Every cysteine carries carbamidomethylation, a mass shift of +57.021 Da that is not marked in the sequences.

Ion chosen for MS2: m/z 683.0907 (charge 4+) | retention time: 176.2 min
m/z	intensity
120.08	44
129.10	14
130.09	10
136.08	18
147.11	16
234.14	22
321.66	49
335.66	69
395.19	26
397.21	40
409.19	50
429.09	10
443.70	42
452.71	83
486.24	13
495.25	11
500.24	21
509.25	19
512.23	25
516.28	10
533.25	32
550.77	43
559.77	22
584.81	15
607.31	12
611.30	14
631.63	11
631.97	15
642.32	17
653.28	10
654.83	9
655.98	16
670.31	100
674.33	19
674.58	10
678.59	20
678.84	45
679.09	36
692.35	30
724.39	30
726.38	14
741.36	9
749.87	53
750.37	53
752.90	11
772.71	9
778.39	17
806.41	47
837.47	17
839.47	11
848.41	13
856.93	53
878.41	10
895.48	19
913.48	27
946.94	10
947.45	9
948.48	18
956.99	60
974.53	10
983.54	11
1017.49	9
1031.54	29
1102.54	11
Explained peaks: y1 +K (147.11) | y2 +S (234.14) | y3 +Y (397.21) | y4 +D (512.23) | y5 +V (611.30) | y6 +L (724.39) | y7 +I (837.47) | y8 +H (974.53) | y9 +G (1031.54) | y9^2+ (516.28) | y10^2+ +H (584.81) | y12^2+ +TN (692.35) | y13^2+ +N[Deamidated] (749.87) | y14^2+ +L (806.41) | y15^2+ +T (856.93) | y16^2+ +L (913.48) | y17^2+ +S (956.99) | b4 (533.25) | b5 +H (670.31) | b5^2+ (335.66) | b6^2+ +F (409.19) | b7^2+ +S (452.71) | b8 +L (1017.49) | b8^2+ (509.25) | b9^2+ +T (559.77) | b15^2+ (878.41) | b16^2+ +H (946.94) | b16^3+ (631.63) | b20^3+ (778.39) | y1-H2O (129.10) | y1-NH3 (130.09) | y13-NH3^2+ (741.36) | y15-NH3^2+ (848.41) | y17-NH3^2+ (948.48) | b5-NH3 (653.28) | b7-H2O^2+ (443.70) | b9-H2O^2+ (550.77) | b10-H2O^2+ (607.31) | precursor-H2O^4+ (678.59) | precursor-NH3^4+ (678.84) | immonium F (120.08) | immonium Y (136.08) | b16^3+ iso1 (631.97) | precursor-NH3^4+ iso1 (679.09) | y13^2+ iso1 (750.37)
Match: DRFNHFSLTLN[Deamidated]TNHGHILVDYSK [high, 85%] / DRFNHFSLTLNTN[Deamidated]HGHILVDYSK [very low, 15%]
Same sequence; the site is what is uncertain.
Modified residues: deamidation on N11
Cleavages seen: 18 of 22
From protein: Glucose-6-phosphate isomerase (GPI, P06744)
Location: 35-57
Organism: Homo sapiens
Precursor neutral mass: 2728.334 Da
Residues the ladder does not order: D1-N4, T12-N13

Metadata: The sample originates from Homo sapiens. Sample details: run type: fraction series; strain: HEK293; material: cells; dose: 250 µg peptide; fraction: 04. Enzyme: trypsin. Spectra were acquired by HCD fragmentation.